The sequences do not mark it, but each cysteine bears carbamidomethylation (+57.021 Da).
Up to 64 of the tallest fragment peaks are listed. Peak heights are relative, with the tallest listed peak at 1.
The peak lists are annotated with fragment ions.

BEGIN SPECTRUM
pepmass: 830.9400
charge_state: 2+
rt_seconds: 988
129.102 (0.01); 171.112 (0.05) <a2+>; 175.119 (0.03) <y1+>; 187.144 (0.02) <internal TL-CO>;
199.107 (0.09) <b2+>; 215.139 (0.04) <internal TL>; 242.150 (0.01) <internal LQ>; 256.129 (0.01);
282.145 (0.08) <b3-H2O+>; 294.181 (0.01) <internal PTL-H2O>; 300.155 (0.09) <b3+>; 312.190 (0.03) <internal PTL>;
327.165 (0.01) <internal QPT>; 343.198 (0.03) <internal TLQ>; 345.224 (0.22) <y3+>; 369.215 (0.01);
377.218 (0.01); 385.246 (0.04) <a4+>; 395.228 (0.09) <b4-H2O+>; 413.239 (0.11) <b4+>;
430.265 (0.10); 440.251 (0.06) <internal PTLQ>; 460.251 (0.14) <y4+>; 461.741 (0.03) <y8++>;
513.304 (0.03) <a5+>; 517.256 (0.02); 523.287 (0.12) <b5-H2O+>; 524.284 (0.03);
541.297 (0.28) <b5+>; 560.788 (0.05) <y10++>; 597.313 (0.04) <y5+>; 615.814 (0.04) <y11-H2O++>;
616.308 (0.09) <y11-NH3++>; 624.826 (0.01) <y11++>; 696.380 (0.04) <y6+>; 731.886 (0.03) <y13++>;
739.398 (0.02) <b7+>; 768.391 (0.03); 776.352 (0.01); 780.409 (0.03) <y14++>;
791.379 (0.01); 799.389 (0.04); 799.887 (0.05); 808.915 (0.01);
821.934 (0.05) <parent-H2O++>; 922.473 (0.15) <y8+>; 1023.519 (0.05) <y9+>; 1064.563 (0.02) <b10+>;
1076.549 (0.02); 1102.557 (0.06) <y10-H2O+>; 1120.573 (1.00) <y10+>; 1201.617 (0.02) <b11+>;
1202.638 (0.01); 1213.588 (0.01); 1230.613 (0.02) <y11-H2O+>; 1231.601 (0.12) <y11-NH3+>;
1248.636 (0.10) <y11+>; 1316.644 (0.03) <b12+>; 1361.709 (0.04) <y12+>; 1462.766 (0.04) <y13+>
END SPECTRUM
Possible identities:
1) TPTLQPTPEVHN[+0.9840]GLR: almost certain, 99%
Calculated monoisotopic mass: 1659.8580 Da | Bond coverage: 12 of 14

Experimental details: The origin of the sample is Homo sapiens. Recorded for this sample: run type: fraction series; strain: HEK293; material: cells; fraction: 09. Cleavage enzyme: trypsin. Tandem mass spectra were obtained by HCD.